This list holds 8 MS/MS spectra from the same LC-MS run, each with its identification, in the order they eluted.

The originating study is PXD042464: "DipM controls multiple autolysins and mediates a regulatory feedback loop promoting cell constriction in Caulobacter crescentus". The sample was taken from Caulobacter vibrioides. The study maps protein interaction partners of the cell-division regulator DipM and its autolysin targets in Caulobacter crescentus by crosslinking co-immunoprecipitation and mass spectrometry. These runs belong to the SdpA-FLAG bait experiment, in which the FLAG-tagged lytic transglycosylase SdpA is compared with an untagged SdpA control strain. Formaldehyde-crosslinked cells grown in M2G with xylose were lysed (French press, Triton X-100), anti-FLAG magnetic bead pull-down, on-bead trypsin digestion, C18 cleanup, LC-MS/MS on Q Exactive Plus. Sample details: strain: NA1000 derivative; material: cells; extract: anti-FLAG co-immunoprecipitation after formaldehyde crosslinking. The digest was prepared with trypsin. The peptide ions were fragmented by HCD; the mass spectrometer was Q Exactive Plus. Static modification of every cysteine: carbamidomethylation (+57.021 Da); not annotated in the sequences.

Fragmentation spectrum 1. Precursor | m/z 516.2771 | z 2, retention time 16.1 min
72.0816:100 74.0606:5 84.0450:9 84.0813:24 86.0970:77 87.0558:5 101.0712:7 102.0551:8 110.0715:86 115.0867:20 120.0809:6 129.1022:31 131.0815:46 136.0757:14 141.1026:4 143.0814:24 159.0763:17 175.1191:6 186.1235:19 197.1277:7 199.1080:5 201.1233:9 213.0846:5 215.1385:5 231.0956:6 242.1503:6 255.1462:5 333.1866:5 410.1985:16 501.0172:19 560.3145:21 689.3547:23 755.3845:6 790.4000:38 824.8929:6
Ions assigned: y1 175.1191, y3 333.1866, y5 560.3145, y6 689.3547, y7 790.4000, b2 143.0814, b3 242.1503, a2 115.0867, TG-CO internal 131.0815, TG internal 159.0763, VT internal 201.1233, TE-H2O internal 213.0846, TE internal 231.0956, imm V 72.0816, imm T 74.0606, imm E-H2O 84.0450, imm L/I 86.0970, imm N 87.0558, imm E 102.0551
Putative IDs: {"AAVTEINTGR": 0.99}
Calculated monoisotopic mass: 1030.5407 Da; Precursor error: -1.0 ppm

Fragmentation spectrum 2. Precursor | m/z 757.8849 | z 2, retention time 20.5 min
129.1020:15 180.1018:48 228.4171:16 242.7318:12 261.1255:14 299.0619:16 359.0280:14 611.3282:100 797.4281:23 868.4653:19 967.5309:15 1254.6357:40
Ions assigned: y6 611.3282, y8 797.4281, y9 868.4653, y10 967.5309, y13 1254.6357, b2 261.1255
Putative IDs: {"IM[Oxidation]EGTVASVPPQGGR": 0.90}
Calculated monoisotopic mass: 1513.7559 Da; Precursor error: -0.4 ppm

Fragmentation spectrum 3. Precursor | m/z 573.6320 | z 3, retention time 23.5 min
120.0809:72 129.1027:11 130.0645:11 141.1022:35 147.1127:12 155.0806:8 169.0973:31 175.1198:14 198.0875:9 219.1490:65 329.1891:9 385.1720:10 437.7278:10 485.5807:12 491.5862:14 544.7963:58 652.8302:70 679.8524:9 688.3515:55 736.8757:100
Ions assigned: y1 175.1198, y10++ 544.7963, y12++ 652.8302, y13++ 688.3515, y14++ 736.8757, y14+++ 491.5862, a2 219.1490, PA-CO internal 141.1022, PA internal 169.0973, PATD internal 385.1720, imm F 120.0809
Putative IDs: {"FVPATDASSNEGLVRR": 0.90}
Calculated monoisotopic mass: 1717.8747 Da; Precursor error: -0.3 ppm

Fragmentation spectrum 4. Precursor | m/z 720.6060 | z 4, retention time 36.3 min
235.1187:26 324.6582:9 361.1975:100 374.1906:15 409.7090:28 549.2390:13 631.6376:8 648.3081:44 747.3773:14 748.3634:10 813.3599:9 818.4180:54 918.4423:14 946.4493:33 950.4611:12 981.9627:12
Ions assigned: y2 361.1975, y16++ 946.4493, y17++ 981.9627, b2 235.1187, b5 549.2390, b6 648.3081, b6++ 324.6582, b7 747.3773, b7++ 374.1906, b8 818.4180, b8++ 409.7090
Putative IDs: {"HPDQAVVAVAGPIDHGQVHM[Oxidation]TNLDWR": 0.90}
Calculated monoisotopic mass: 2878.3933 Da; Precursor error: +0.6 ppm

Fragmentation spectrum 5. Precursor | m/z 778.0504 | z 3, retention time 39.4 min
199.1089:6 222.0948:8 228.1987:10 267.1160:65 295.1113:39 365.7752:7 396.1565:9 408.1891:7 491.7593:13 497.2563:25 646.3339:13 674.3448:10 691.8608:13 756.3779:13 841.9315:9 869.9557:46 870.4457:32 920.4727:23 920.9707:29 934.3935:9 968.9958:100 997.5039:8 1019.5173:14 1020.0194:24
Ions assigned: y4 497.2563, y8++ 491.7593, y12++ 691.8608, y13++ 756.3779, y16++ 869.9557, y17++ 920.4727, y18++ 968.9958, y18+++ 646.3339, y19++ 1019.5173, b2 295.1113, b3 396.1565, a2 267.1160, TP internal 199.1089, y17++ isotope 920.9707, y19++ isotope 1020.0194
Putative IDs: {"MYTPTGGIETLGELRTDQHGR": 0.90}
Calculated monoisotopic mass: 2331.1277 Da; Precursor error: +0.7 ppm

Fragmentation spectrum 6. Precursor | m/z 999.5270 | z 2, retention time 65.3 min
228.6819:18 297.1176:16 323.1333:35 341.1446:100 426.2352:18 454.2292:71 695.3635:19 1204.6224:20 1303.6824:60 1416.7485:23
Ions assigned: y13 1204.6224, y14 1303.6824, y15 1416.7485, b3 341.1446, b4 454.2292, b6 695.3635, b3-H2O 323.1333, a4 426.2352
Putative IDs: {"[Gln->pyro-Glu]-QTQLQIVDTLNTAAAAAGTK": 0.90}
Calculated monoisotopic mass: 1997.0429 Da; Precursor error: -1.7 ppm

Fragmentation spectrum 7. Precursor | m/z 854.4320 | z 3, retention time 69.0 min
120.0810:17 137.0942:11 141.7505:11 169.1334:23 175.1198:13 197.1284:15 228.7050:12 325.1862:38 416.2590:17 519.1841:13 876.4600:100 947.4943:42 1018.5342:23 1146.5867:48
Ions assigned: y1 175.1198, y3 416.2590, y7 876.4600, y8 947.4943, y9 1018.5342, y10 1146.5867, b4 519.1841, PV-CO internal 169.1334, PV internal 197.1284, PVQ internal 325.1862, imm F 120.0810
Putative IDs: {"M[Oxidation]NQEVLNIFNPVQAAPTFDQIR": 0.90}
Calculated monoisotopic mass: 2560.2744 Da; Precursor error: -0.1 ppm

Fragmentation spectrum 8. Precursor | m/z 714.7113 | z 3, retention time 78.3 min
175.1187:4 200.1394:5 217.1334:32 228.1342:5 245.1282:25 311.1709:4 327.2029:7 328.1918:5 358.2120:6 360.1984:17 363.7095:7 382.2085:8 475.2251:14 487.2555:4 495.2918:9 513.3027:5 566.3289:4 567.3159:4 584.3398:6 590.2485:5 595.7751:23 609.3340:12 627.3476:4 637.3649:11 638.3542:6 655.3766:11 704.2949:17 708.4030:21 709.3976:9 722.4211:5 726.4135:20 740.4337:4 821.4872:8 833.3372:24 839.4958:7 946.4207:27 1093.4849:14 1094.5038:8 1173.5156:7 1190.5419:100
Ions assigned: y1 175.1187, y3 360.1984, y4 475.2251, y5 590.2485, y6 704.2949, y7 833.3372, y8 946.4207, y9 1093.4849, y10 1190.5419, y10++ 595.7751, b2 228.1342, b3 327.2029, b5 513.3027, b6 584.3398, b7 655.3766, b8 726.4135, b9 839.4958, y10-NH3 1173.5156, b5-H2O 495.2918, b6-H2O 566.3289, b6-NH3 567.3159, b7-H2O 637.3649, b7-NH3 638.3542, b8-H2O 708.4030, b9-H2O 821.4872, a2 200.1394, PF-CO internal 217.1334, PF internal 245.1282, IPF internal 358.2120, PFLE internal 487.2555
Putative IDs: {"QVVSVAAALIPFLENDDANR": 0.99}
Calculated monoisotopic mass: 2141.1117 Da; Precursor error: +0.2 ppm